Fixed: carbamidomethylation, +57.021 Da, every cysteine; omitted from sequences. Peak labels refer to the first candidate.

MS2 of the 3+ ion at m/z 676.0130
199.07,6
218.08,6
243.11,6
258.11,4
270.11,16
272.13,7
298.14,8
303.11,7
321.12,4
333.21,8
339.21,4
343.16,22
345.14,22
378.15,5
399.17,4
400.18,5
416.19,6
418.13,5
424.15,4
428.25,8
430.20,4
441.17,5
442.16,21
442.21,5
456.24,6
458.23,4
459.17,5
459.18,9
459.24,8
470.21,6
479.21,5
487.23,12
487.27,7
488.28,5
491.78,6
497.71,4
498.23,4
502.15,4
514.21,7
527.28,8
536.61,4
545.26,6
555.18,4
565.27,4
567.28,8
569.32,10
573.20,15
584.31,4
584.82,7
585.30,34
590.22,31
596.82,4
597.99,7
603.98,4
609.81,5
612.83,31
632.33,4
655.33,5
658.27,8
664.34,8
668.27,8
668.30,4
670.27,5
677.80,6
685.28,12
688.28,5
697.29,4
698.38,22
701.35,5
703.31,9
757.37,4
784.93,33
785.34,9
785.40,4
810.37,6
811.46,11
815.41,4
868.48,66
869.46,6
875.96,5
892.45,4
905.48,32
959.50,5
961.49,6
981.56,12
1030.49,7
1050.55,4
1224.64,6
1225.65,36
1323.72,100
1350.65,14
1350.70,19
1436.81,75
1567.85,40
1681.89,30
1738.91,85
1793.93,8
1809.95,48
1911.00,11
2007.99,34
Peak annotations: {"b2-18": 199.07, "int AGN": 243.11, "b3-18": 270.11, "y3": 333.21, "int VGDA": 343.16, "b4": 345.14, "int GNMI": 416.19, "b5-18": 441.17, "b5-17": 442.16, "b5": 459.18, "y5-18": 567.28, "b6-17": 573.20, "y11^2+": 584.31, "y5": 585.30, "b6": 590.22, "y18^3+": 603.98, "y12^2+": 612.83, "y6": 698.38, "b7": 703.31, "b8-17": 785.34, "y7": 811.46, "y8": 868.48, "y18^2+": 905.48, "y9": 981.56, "y12": 1224.64, "y13": 1323.72, "y14": 1436.81, "y15": 1567.85, "y16": 1681.89, "y17": 1738.91, "y18": 1809.95, "y19": 1911.00}
Top candidate: DTAGNMIVGDAIGLIHDSVK [99%]
Mods: none
Theoretical neutral mass: 2025.0201 Da
Mass error: -1.4 ppm
Explained intensity: 62%
Bonds covered: 15 of 19
Protein's organism: Akkermansia muciniphila

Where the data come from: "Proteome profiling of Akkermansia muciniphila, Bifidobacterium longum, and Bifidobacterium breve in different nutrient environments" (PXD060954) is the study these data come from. The sample was obtained from Akkermansia muciniphila ATCC BAA-835. The sample: strain: ATCC BAA-835; treatment: monoculture; medium: BHI base medium; material: cell pellet; time: 24 h. Digest: trypsin. Spectra were acquired on timsTOF Pro.